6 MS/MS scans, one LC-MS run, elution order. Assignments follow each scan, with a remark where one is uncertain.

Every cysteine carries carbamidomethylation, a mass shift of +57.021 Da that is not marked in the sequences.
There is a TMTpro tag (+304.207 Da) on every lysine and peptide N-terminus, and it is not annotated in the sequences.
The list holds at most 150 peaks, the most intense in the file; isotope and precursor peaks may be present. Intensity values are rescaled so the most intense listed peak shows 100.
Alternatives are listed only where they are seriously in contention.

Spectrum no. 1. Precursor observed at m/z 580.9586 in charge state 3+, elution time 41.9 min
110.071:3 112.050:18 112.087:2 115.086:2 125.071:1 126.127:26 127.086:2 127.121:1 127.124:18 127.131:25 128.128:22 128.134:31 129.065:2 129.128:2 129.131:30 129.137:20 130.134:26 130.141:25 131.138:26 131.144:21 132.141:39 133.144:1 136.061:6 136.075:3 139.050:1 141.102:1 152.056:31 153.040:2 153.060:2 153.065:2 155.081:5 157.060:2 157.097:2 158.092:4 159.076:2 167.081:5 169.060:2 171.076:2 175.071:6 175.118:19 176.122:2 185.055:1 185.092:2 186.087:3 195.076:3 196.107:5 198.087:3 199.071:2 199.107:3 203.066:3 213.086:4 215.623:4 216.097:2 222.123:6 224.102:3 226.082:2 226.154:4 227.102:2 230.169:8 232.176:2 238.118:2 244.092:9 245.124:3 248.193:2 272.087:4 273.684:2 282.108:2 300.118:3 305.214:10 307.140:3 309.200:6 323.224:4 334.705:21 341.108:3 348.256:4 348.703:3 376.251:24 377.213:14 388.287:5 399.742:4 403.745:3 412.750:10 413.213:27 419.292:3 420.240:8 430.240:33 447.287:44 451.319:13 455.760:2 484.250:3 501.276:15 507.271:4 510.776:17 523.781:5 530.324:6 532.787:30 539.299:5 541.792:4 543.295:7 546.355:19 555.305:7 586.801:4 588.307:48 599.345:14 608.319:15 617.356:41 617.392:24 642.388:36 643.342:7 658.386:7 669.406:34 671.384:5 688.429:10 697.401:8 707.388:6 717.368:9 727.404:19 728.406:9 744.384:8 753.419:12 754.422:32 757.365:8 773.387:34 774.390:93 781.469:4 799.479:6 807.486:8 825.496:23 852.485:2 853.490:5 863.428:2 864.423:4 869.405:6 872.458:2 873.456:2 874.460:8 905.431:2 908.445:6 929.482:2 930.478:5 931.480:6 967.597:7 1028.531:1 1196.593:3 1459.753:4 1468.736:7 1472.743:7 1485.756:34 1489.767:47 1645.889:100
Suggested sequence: AATS[Phospho]PGVGQSAPGTR
Posterior probability: 85%
Also possible: AAT[Phospho]SPGVGQSAPGTR (15%)
Localization is not certain.
Cleavages seen: 9 of 14 | Precursor neutral mass: 1739.854 Da
Ion assignments, taking the likeliest candidate:
* 112.09 = imm(R-NH3)
* 126.13 = tag reporter
* 127.12 = tag reporter
* 127.12 = tag reporter
* 127.13 = tag reporter
* 128.13 = tag reporter
* 128.13 = tag reporter
* 129.13 = tag reporter
* 129.13 = tag reporter
* 129.14 = tag reporter
* 130.13 = tag reporter
* 130.14 = tag reporter
* 131.14 = tag reporter
* 131.14 = tag reporter
* 132.14 = tag reporter
* 133.14 = tag reporter
* 158.09 = y1-NH3
* 175.12 = y1
* 176.12 = y1 isotope
* 215.62 = y4^2+
* 305.21 = cleaved tag
* 348.26 = a1
* 376.25 = b1
* 413.21 = y4-NH3
* 419.29 = a2
* 430.24 = y4
* 447.29 = b2
* 484.25 = y5-NH3
* 501.28 = y5
* 530.32 = b3-H2O
* 588.31 = y6
* 617.36 = b4-H3PO4
* 773.39 = y8
* 869.41 = b6
* 872.46 = y9
* 929.48 = y10
* 1196.59 = y13-H3PO4

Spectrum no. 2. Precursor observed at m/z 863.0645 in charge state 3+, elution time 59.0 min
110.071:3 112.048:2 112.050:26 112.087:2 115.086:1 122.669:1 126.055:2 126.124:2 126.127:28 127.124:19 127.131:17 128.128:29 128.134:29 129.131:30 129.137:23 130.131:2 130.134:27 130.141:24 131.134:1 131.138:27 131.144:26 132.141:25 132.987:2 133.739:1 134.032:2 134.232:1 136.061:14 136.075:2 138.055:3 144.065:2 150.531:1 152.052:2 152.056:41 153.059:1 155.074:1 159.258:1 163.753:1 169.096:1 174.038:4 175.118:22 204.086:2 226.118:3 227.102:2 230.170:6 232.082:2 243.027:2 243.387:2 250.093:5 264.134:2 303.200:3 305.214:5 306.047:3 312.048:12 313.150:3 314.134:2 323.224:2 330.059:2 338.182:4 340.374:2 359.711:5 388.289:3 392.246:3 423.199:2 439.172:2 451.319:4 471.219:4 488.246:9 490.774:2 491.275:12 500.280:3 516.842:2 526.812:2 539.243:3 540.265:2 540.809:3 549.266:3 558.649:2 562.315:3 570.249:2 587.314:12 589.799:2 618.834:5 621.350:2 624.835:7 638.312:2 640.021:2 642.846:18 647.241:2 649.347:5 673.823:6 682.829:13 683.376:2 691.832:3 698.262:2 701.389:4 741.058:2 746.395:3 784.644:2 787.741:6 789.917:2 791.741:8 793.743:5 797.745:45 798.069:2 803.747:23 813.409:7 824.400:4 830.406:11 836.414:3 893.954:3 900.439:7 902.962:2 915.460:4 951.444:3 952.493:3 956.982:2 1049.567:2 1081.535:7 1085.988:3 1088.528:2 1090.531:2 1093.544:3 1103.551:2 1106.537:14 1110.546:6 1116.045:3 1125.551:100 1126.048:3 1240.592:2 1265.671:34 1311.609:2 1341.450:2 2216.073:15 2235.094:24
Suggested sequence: SS[Phospho]TRPPS[Phospho]VADPQSPEVPTDR
Posterior probability: 50%
Also possible: SST[Phospho]RPPS[Phospho]VADPQSPEVPTDR (45%)
Localization is not certain.
Precursor neutral mass: 2586.172 Da
Ion assignments, taking the likeliest candidate:
* 112.09 = imm(R-NH3)
* 126.12 = tag reporter
* 126.13 = tag reporter
* 127.12 = tag reporter
* 127.13 = tag reporter
* 128.13 = tag reporter
* 128.13 = tag reporter
* 129.13 = tag reporter
* 129.14 = tag reporter
* 130.13 = tag reporter
* 130.13 = tag reporter
* 130.14 = tag reporter
* 131.13 = tag reporter
* 131.14 = tag reporter
* 131.14 = tag reporter
* 132.14 = tag reporter
* 175.12 = y1
* 305.21 = cleaved tag
* 313.15 = internal PQS
* 314.13 = internal SPE
* 359.71 = b4-H3PO4^2+
* 392.25 = b1
* 471.22 = y4-NH3
* 488.25 = y4
* 539.24 = internal PQSPE
* 540.27 = b7-H3PO4^2+
* 562.32 = b3-H3PO4
* 587.31 = y5
* 589.80 = b8-H3PO4^2+
* 638.31 = internal PQSPEV
* 647.24 = internal PPS[Phospho]VAD
* 682.83 = b10-H3PO4^2+
* 813.41 = y7
* 830.41 = precursor-H3PO4^3+
* 900.44 = y8
* 915.46 = y17-H3PO4^2+
* 1125.55 = y10
* 1311.61 = y12

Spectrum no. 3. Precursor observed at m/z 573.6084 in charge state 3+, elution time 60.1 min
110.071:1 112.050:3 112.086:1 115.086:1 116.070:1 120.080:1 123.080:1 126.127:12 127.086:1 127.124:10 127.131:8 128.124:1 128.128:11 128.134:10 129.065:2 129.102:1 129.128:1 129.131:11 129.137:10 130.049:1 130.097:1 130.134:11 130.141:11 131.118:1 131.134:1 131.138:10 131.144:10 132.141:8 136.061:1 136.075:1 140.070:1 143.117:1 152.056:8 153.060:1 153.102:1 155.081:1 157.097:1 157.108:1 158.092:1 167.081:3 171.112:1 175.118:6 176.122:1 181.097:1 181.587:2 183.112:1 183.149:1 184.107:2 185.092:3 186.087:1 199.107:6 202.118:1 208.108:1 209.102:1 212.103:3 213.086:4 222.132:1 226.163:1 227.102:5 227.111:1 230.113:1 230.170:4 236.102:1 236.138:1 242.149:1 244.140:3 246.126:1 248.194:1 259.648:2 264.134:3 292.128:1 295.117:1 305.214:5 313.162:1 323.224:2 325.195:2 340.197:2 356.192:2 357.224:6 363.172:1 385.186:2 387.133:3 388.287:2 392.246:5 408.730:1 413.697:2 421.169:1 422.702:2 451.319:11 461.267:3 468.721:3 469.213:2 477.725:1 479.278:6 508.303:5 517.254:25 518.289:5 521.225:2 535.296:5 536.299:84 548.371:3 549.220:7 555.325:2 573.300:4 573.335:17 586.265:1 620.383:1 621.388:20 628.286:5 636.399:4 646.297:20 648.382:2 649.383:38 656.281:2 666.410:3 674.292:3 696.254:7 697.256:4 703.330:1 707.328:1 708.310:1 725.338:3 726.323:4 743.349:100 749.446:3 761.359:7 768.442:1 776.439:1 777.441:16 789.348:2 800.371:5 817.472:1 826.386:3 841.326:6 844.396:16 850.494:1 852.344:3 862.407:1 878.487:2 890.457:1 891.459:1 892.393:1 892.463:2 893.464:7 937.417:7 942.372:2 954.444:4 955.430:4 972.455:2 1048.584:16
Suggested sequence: SSGLQTPECLS[Phospho]R
Posterior probability: 99%
Also possible: -
Cleavages seen: 7 of 11 | Precursor neutral mass: 1717.803 Da
Ion assignments:
* 112.09 = imm(R-NH3)
* 126.13 = tag reporter
* 127.12 = tag reporter
* 127.13 = tag reporter
* 128.12 = tag reporter
* 128.13 = tag reporter
* 128.13 = tag reporter
* 129.13 = tag reporter
* 129.13 = tag reporter
* 129.14 = tag reporter
* 130.13 = tag reporter
* 130.14 = tag reporter
* 131.13 = tag reporter
* 131.14 = tag reporter
* 131.14 = tag reporter
* 132.14 = tag reporter
* 143.12 = internal GL-CO
* 157.11 = y1-H2O
* 158.09 = y1-NH3
* 171.11 = internal GL
* 175.12 = y1
* 176.12 = y1 isotope
* 181.10 = internal TP-H2O
* 199.11 = internal TP
* 202.12 = internal QT-CO
* 212.10 = internal QT-H2O
* 227.10 = internal PE
* 230.11 = internal QT
* 242.15 = internal LQ
* 244.14 = y2-H3PO4
* 305.21 = cleaved tag
* 357.22 = y3-H3PO4
* 387.13 = internal PEC
* 392.25 = b1
* 421.17 = y6^2+
* 422.70 = y7-H3PO4^2+
* 461.27 = b2-H2O
* 479.28 = b2
* 508.30 = a3
* 517.25 = y4-H3PO4
* 518.29 = b3-H2O
* 536.30 = b3
* 621.39 = a4
* 646.30 = y5-H3PO4
* 649.38 = b4
* 743.35 = y6-H3PO4
* 749.45 = a5
* 777.44 = b5
* 841.33 = y6
* 844.40 = y7-H3PO4
* 850.49 = a6
* 878.49 = b6
* 942.37 = y7
* 972.46 = y8-H3PO4

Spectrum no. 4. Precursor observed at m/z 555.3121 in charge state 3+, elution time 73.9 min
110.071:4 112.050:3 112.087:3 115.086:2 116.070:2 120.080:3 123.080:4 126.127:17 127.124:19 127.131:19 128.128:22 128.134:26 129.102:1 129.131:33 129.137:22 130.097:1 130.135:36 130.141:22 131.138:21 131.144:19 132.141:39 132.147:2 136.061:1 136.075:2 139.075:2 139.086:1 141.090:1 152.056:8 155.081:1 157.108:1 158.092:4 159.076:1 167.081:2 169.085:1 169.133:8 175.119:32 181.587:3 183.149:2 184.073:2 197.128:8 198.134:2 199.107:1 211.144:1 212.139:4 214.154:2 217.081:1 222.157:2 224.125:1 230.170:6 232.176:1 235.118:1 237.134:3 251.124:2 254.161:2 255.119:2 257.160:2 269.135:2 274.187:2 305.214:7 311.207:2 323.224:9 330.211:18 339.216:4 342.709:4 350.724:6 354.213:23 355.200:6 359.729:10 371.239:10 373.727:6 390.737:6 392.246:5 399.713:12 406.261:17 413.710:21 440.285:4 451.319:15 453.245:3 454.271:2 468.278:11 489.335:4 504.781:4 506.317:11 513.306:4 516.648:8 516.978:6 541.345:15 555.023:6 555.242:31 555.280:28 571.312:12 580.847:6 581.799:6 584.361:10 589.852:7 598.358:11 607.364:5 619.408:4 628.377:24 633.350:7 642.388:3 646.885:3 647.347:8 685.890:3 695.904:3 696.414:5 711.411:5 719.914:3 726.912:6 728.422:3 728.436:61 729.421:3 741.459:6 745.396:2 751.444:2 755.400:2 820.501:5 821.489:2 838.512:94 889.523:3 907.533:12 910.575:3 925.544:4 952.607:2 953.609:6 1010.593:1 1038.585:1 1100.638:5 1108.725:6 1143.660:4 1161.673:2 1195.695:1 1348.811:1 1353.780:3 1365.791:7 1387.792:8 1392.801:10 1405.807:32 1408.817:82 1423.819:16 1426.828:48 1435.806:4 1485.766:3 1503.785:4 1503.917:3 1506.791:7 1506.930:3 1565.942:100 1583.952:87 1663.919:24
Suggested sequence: TPRS[Phospho]PLSGIPVR
Posterior probability: 99%
Also possible: -
Cleavages seen: 9 of 11 | Precursor neutral mass: 1662.914 Da
Ion assignments:
* 112.09 = imm(R-NH3)
* 126.13 = tag reporter
* 127.12 = tag reporter
* 127.13 = tag reporter
* 128.13 = tag reporter
* 128.13 = tag reporter
* 129.13 = tag reporter
* 129.14 = tag reporter
* 130.14 = tag reporter
* 130.14 = tag reporter
* 131.14 = tag reporter
* 131.14 = tag reporter
* 132.14 = tag reporter
* 132.15 = tag reporter
* 157.11 = y1-H2O
* 158.09 = y1-NH3
* 175.12 = y1
* 257.16 = y2-NH3
* 274.19 = y2
* 305.21 = cleaved tag
* 330.21 = b3^2+
* 354.21 = y3-NH3
* 355.20 = internal PLSG
* 371.24 = y3
* 406.26 = b1
* 413.71 = b4^2+
* 454.27 = y9-H3PO4^2+
* 468.28 = internal PLSGI
* 513.31 = b7-H3PO4^2+
* 541.35 = y5
* 580.85 = y11-H3PO4^2+
* 581.80 = b8-H2O^2+
* 598.36 = b9-H3PO4^2+
* 628.38 = y6
* 642.39 = b3-NH3
* 646.89 = b10-H3PO4^2+
* 647.35 = b9^2+
* 696.41 = b11-H3PO4^2+
* 728.44 = b4-H3PO4
* 741.46 = y7
* 820.50 = y8-H2O
* 821.49 = y8-NH3
* 838.51 = y8
* 907.53 = y9-H3PO4
* 1663.92 = precursor

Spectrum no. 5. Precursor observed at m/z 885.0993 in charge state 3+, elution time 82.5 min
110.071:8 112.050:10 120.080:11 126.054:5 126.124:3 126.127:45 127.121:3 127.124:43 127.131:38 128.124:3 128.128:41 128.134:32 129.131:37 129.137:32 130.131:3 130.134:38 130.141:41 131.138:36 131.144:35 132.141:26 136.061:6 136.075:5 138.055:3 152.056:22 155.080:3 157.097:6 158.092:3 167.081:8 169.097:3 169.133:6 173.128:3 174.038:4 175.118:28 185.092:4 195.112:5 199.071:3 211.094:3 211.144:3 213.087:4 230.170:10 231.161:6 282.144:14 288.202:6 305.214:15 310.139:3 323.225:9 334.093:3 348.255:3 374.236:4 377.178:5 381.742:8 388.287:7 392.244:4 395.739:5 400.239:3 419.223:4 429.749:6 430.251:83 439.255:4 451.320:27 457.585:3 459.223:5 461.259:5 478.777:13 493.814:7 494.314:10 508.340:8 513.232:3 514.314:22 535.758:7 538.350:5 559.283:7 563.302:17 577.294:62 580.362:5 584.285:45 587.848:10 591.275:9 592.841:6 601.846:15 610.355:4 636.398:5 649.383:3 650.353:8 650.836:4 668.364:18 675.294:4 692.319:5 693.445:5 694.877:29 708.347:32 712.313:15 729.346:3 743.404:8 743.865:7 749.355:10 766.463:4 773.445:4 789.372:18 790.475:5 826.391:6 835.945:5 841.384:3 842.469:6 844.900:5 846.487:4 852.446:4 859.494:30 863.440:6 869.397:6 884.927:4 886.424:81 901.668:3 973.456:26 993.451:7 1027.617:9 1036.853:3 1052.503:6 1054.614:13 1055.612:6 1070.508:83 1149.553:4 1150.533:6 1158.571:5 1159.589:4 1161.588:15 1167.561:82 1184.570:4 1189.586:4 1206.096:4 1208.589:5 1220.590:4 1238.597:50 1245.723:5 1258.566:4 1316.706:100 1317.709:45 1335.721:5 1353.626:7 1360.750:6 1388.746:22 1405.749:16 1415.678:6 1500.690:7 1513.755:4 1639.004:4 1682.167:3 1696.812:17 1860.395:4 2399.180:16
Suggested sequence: RLSES[Phospho]PVFDAPPSPPDSLSDR
Posterior probability: 99%
Also possible: -
Cleavages seen: 14 of 20 | Precursor neutral mass: 2652.276 Da
Ion assignments:
* 120.08 = imm(F)
* 126.12 = tag reporter
* 126.13 = tag reporter
* 127.12 = tag reporter
* 127.12 = tag reporter
* 127.13 = tag reporter
* 128.12 = tag reporter
* 128.13 = tag reporter
* 128.13 = tag reporter
* 129.13 = tag reporter
* 129.14 = tag reporter
* 130.13 = tag reporter
* 130.13 = tag reporter
* 130.14 = tag reporter
* 131.14 = tag reporter
* 131.14 = tag reporter
* 132.14 = tag reporter
* 157.10 = internal PS-CO
* 158.09 = y1-NH3
* 167.08 = internal PS-H2O
* 169.10 = internal AP
* 175.12 = y1
* 185.09 = internal PS
* 195.11 = internal PP
* 213.09 = internal PD
* 231.16 = b1^2+
* 282.14 = internal PPS
* 305.21 = cleaved tag
* 310.14 = internal PPD
* 377.18 = y3
* 395.74 = b4^2+
* 430.25 = b5-H3PO4^2+
* 459.22 = internal PVFD
* 478.78 = b6-H3PO4^2+
* 535.76 = y10^2+
* 559.28 = y5-H2O
* 577.29 = y5
* 584.29 = y11^2+
* 591.28 = internal PPSPPD
* 601.85 = b8-H3PO4^2+
* 650.84 = b8^2+
* 675.29 = y6-NH3
* 692.32 = y6
* 694.88 = b10-H3PO4^2+
* 708.35 = b9^2+
* 743.40 = b11-H3PO4^2+
* 743.87 = b10^2+
* 773.45 = b4-NH3
* 789.37 = y7
* 790.48 = b4
* 852.45 = precursor-H3PO4^3+
* 859.49 = b5-H3PO4
* 869.40 = y8-NH3
* 973.46 = y9
* 1052.50 = y10-H2O
* 1070.51 = y10
* 1149.55 = y11-H2O
* 1150.53 = y11-NH3
* 1167.56 = y11
* 1220.59 = y12-H2O
* 1238.60 = y12
* 1353.63 = y13
* 1388.75 = b10-H3PO4
* 1415.68 = b9
* 1500.69 = y14
* 1696.81 = y16

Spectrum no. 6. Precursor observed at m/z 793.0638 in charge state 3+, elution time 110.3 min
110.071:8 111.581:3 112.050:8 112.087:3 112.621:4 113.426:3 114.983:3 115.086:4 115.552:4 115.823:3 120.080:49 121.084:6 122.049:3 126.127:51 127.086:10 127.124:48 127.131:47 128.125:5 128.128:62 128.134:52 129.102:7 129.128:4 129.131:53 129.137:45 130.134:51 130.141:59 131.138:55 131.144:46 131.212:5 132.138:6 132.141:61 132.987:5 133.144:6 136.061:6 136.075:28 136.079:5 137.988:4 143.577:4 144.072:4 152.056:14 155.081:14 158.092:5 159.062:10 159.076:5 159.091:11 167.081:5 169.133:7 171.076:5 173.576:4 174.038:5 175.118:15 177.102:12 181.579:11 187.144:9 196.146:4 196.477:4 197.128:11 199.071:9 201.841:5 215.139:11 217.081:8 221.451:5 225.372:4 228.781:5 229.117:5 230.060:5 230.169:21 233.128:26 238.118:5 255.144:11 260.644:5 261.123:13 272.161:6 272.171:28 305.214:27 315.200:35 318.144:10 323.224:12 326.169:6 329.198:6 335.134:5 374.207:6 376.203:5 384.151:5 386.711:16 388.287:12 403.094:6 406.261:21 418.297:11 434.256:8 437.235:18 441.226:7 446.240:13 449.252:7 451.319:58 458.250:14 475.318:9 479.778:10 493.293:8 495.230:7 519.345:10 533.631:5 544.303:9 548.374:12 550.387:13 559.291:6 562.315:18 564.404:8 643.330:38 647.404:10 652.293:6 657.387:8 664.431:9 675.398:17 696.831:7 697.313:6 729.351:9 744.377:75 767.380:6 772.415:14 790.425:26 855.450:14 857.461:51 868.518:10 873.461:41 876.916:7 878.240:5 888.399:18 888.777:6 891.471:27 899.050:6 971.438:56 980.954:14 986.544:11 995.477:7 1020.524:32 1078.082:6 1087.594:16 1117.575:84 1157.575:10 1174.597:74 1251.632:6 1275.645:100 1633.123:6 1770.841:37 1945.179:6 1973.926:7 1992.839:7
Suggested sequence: TSS[Phospho]LDTITGPYLTGQWPR
Posterior probability: 95%
Also possible: -
Cleavages seen: 13 of 17 | Precursor neutral mass: 2376.170 Da
Ion assignments:
* 112.09 = imm(R-NH3)
* 126.13 = tag reporter
* 127.09 = internal GP-CO
* 127.12 = tag reporter
* 127.13 = tag reporter
* 128.13 = tag reporter
* 128.13 = tag reporter
* 128.13 = tag reporter
* 129.13 = tag reporter
* 129.13 = tag reporter
* 129.14 = tag reporter
* 130.13 = tag reporter
* 130.14 = tag reporter
* 131.14 = tag reporter
* 131.14 = tag reporter
* 132.14 = tag reporter
* 132.14 = tag reporter
* 133.14 = tag reporter
* 136.08 = imm(Y)
* 155.08 = internal GP
* 158.09 = y1-NH3
* 159.08 = internal TG
* 159.09 = imm(W)
* 175.12 = y1
* 187.14 = internal TI-CO
* 197.13 = internal TI-H2O
* 199.07 = internal DT-H2O
* 215.14 = internal TI
* 217.08 = internal DT
* 229.12 = internal LD
* 233.13 = internal PY-CO
* 255.14 = y2-NH3
* 261.12 = internal PY
* 272.16 = internal ITG
* 272.17 = y2
* 305.21 = cleaved tag
* 318.14 = internal GPY
* 374.21 = internal PYL
* 406.26 = b1
* 441.23 = y3-NH3
* 458.25 = y3
* 493.29 = b2
* 559.29 = y9^2+
* 562.32 = b3-H3PO4
* 643.33 = y5
* 675.40 = b4-H3PO4
* 744.38 = y6
* 790.43 = b5-H3PO4
* 857.46 = y7
* 888.40 = b5
* 891.47 = b6-H3PO4
* 971.44 = b6-H2O
* 1020.52 = y8
* 1117.58 = y9
* 1157.58 = y10-NH3
* 1174.60 = y10
* 1275.65 = y11

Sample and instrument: Sample from Mus musculus. Digestion: trypsin. Acquisition was done on Orbitrap Fusion Lumos.